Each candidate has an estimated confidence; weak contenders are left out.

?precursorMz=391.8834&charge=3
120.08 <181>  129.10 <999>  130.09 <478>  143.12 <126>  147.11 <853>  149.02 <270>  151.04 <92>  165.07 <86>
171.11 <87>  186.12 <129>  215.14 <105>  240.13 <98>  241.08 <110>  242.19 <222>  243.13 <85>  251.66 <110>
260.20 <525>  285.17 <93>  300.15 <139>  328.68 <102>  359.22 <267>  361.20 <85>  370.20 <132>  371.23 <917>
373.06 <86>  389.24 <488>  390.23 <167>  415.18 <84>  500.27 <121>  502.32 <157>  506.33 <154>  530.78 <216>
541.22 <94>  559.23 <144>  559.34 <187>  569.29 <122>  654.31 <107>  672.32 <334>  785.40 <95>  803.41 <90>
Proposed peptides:
1) LKEEDGIELK (0.99)
Elemental formula: C51H88N12O19
Calculated monoisotopic mass: 1172.6289 Da
Backbone bonds with an ion: 9 of 9
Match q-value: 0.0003
Observed mass: 1172.628 Da
Order taken from the database: none
Assigned peaks: 129.10 -> y1-H2O; 130.09 -> y1-NH3; 143.12 -> internal GI-CO; 147.11 -> y1; 171.11 -> internal GI; 186.12 -> b3++; 215.14 -> internal IE-CO; 242.19 -> b2; 243.13 -> internal IE; 251.66 -> y4++; 260.20 -> y2; 300.15 -> internal GIE; 371.23 -> b3; 389.24 -> y3; 415.18 -> internal EDGI; 500.27 -> b4; 502.32 -> y4; 530.78 -> y9++; 559.34 -> y5; 654.31 -> b6-H2O; 672.32 -> b6; 785.40 -> b7; 803.41 -> y7

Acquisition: Conditions of this sample: material: biological traces on historical clothing; extract: SDS-PAGE single band, trypsin digest. The digest was prepared with trypsin. The mass spectrometer was Orbitrap Astral.